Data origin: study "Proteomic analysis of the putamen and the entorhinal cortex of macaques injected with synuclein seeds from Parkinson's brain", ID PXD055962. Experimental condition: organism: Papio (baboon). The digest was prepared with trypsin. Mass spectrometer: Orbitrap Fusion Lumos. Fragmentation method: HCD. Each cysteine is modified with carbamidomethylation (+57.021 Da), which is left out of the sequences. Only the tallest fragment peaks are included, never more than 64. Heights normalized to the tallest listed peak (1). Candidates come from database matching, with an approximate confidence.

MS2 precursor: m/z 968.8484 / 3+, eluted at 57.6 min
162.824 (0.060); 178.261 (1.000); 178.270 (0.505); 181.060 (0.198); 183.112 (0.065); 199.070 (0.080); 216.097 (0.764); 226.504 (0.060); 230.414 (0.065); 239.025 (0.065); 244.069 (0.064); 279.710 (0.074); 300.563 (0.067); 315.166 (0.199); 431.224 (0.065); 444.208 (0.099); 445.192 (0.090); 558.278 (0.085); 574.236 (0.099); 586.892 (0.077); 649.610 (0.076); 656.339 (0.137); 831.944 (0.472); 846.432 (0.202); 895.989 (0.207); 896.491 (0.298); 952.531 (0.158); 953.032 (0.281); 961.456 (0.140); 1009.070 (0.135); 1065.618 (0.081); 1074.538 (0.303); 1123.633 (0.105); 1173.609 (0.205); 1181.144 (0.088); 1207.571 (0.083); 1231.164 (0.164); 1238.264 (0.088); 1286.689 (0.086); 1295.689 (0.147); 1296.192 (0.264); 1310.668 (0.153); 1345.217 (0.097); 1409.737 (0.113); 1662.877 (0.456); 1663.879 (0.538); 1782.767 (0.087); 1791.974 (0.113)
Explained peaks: 846.432 [y7]; 961.456 [y8]; 1074.538 [y9]; 1173.609 [y10]; 1310.668 [y11]; 1409.737 [y12]; 1662.877 [y15]; 831.944 [y15^2]; 895.989 [y16^2]; 952.531 [y17^2]; 1009.070 [y18^2]; 1065.618 [y19^2]; 1231.164 [y22^2]; 1295.689 [y23^2]; 1345.217 [y24^2]; 216.097 [b2]; 315.166 [b3]; 444.208 [b4]; 445.192 [y4-NH3]; 1286.689 [y23-H2O^2]; 199.070 [b2-NH3]; 896.491 [y16^2 iso1]; 953.032 [y17^2 iso1]; 1296.192 [y23^2 iso1]; 1663.879 [y15 iso1]
Hits:
1. SQVETDDLILKPGVVHVIDIDRGEEK (prob. 99%)
Modifications: none
Elemental formula: C126H210N34O44
Theoretical neutral mass: 2903.5240 Da
Precursor error: -0.2 ppm
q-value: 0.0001
Protein: Aquaporin-4 (CHST9, A0A2I3MT76)
Measured neutral mass: 2903.523 Da
Stretches of unproven order: S1-Q2, T5-D7, P12-V14, I20-K26